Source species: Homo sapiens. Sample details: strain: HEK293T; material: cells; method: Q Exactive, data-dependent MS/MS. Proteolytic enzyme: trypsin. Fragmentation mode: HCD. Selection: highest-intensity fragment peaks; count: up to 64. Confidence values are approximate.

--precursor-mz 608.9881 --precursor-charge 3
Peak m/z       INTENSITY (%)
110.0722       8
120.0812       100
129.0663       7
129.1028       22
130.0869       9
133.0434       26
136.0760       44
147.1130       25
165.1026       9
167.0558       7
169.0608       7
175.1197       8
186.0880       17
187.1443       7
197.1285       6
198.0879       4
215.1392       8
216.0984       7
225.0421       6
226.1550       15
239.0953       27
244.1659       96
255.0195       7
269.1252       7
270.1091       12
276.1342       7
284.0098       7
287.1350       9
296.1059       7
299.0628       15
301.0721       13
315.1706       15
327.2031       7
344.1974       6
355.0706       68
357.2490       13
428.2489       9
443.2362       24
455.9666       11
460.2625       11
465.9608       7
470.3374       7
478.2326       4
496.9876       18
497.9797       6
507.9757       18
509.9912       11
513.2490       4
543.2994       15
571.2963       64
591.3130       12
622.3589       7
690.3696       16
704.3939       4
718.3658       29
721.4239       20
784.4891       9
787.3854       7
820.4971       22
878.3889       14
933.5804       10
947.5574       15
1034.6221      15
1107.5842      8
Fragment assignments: {"147.1130": "y1", "244.1659": "y2", "357.2490": "y3", "470.3374": "y4", "784.4891": "y7", "947.5574": "y8", "1107.5842": "y9", "443.2362": "b4", "571.2963": "b5", "718.3658": "b6", "878.3889": "b7", "129.1028": "y1-18", "130.0869": "y1-17", "226.1550": "y2-18", "543.2994": "a5", "690.3696": "a6", "198.0879": "int(SQ-18)", "216.0984": "int(SQ)", "269.1252": "int(ASQ-18)", "276.1342": "int(QF)", "287.1350": "int(ASQ)", "327.2031": "int(NVL)", "428.2489": "int(TNVL)", "478.2326": "int(YTNV)", "120.0812": "imm F", "133.0434": "imm C(cam)", "136.0760": "imm Y"}
Proposed sequence: RASQQFC(cam)YTNVLIPK (confidence 0.99)
Modifications: carbamidomethylation on C7
Formula: C81H129N23O23S
Calculated mass: 1823.9352 Da
Mass error: +4.0 ppm
Explained intensity: 57%
Bonds covered: 9 of 14
Taxon: Homo sapiens